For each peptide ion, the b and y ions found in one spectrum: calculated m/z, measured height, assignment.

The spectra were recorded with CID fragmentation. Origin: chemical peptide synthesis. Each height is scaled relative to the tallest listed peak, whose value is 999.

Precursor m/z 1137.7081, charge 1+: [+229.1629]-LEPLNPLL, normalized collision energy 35
342.24 10 [y3], 343.25 40 [b1], 472.30 330 [b2], 569.35 40 [b3], 666.42 100 [y6], 682.43 190 [b4], 795.46 80 [y7], 796.48 999 [b5],
893.53 140 [b6], 1006.61 589 [b7]

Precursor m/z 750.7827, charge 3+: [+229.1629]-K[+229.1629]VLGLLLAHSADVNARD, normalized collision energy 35
294.22 32 [b1++], 343.75 54 [b2++], 345.16 21 [y6++], 361.18 21 [y3], 400.29 86 [b3++], 428.80 204 [b4++], 475.23 64 [y4], 485.35 354 [b5++],
492.73 129 [y9++], 528.25 150 [y10++], 541.89 956 [b6++], 574.29 473 [y5], 584.79 107 [y11++], 587.43 107 [b1], 598.43 580 [b7++], 633.95 999 [b8++],
641.33 258 [y12++], 686.50 140 [b2], 689.32 183 [y6], 697.87 161 [y13++], 702.48 322 [b9++], 726.38 75 [y14++], 760.36 236 [y7], 781.51 64 [b11++],
782.93 32 [y15++], 799.58 64 [b3], 832.46 32 [y16++], 839.03 526 [b12++], 847.39 537 [y8], 856.60 54 [b4], 888.56 107 [b13++], 945.58 64 [b14++],
969.69 118 [b5], 981.10 54 [b15++], 984.45 430 [y9], 1055.49 269 [y10], 1082.77 118 [b6], 1168.57 107 [y11], 1195.85 140 [b7], 1266.89 226 [b8],
1281.65 21 [y12], 1451.76 11 [y14]

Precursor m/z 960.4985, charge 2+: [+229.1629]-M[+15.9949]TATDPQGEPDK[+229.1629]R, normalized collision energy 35
532.38 319 [y2], 578.32 85 [y8++], 744.46 106 [y4], 765.37 680 [b5], 930.52 64 [y6], 990.48 21 [b7], 1155.63 999 [y8], 1176.54 85 [b9],
1388.62 191 [b11]

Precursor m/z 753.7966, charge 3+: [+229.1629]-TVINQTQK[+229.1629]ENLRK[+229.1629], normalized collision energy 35
331.22 241 [b1], 376.28 517 [y1], 380.26 172 [y4++], 430.29 310 [b2], 444.78 34 [y5++], 532.38 69 [y2], 543.37 241 [b3], 623.41 69 [y6++],
645.46 138 [y3], 657.41 276 [b4], 686.42 241 [b8++], 687.44 241 [y7++], 737.96 310 [y8++], 759.50 138 [y4], 785.47 172 [b5], 801.99 103 [y9++],
807.96 172 [b10++], 859.01 758 [y10++], 864.51 207 [b11++], 886.52 138 [b6], 888.55 103 [y5], 915.55 827 [y11++], 942.56 586 [b12++], 965.09 999 [y12++],
1014.58 138 [b7], 1245.80 34 [y6], 1500.88 69 [b9]

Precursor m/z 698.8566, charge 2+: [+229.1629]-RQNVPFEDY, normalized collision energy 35
364.22 20 [b4++], 386.27 20 [b1], 412.75 20 [b5++], 486.28 50 [b6++], 550.81 160 [b7++], 573.22 10 [y4], 608.32 999 [b8++], 628.37 60 [b3],
670.27 160 [y5], 727.44 150 [b4], 769.34 10 [y6], 971.56 10 [b6], 1100.60 10 [b7]

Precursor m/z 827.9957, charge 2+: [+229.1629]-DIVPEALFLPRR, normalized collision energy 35
345.20 280 [b1], 428.27 40 [y3], 436.78 30 [y7++], 458.28 280 [b2], 541.36 40 [y4], 549.82 180 [y9++], 557.35 430 [b3], 599.36 30 [y10++],
654.40 10 [b4], 655.90 999 [y11++], 688.43 30 [y5], 740.94 210 [b11++], 783.45 210 [b5], 801.51 30 [y6], 854.48 70 [b6], 872.55 150 [y7],
967.57 70 [b7], 1098.64 330 [y9], 1114.63 90 [b8], 1197.71 70 [y10], 1227.72 160 [b9], 1310.79 80 [y11], 1480.87 400 [b11]

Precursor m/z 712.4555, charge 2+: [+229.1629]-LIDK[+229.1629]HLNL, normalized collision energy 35
343.25 120 [b1], 456.34 90 [b2], 464.82 70 [b4++], 496.29 40 [y4], 533.34 559 [b5++], 541.33 20 [y7++], 571.37 689 [b3], 589.89 470 [b6++],
646.91 999 [b7++], 853.55 559 [y5], 928.62 60 [b4], 968.57 120 [y6], 1065.68 20 [b5], 1081.66 130 [y7]